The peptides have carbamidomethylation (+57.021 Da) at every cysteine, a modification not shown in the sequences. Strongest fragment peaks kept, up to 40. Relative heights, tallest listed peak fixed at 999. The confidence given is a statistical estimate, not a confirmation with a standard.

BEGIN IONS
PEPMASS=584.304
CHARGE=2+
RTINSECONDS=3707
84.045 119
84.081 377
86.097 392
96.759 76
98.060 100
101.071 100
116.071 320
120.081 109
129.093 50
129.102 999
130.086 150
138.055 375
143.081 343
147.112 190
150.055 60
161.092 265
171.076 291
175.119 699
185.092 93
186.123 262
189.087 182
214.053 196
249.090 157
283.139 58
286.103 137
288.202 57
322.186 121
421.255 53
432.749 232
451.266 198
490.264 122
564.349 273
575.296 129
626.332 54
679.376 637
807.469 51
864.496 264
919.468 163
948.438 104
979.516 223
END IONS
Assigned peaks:
175.12	y1 +R
288.20	y2 +L
451.27	y3 +Y
564.35	y4 +I
679.38	y5 +D
807.47	y6 +K
864.50	y7 +G
432.75	y7^2
979.52	y8 +D
490.26	y8^2
189.09	b2 +ST
171.08	b2-18
286.10	b3-18
161.09	a2
575.30	p-18^2
186.12	int(GK)
84.08	immonium K-17
86.10	immonium L/I
Best match: STDGKDIYLR, firm
Modifications: none; Elemental formula: C50H82N14O18; Share of listed intensity explained: 55%; Cleavages seen: 8 of 9

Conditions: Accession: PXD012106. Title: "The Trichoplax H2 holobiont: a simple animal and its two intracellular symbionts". The sample was prepared from Trichoplax sp. H2. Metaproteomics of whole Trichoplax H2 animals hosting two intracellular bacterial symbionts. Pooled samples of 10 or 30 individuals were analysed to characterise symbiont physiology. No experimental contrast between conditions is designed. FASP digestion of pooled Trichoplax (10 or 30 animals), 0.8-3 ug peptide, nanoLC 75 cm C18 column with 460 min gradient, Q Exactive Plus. Experimental condition: material: whole animals. The sample was digested using trypsin. Fragmentation = HCD.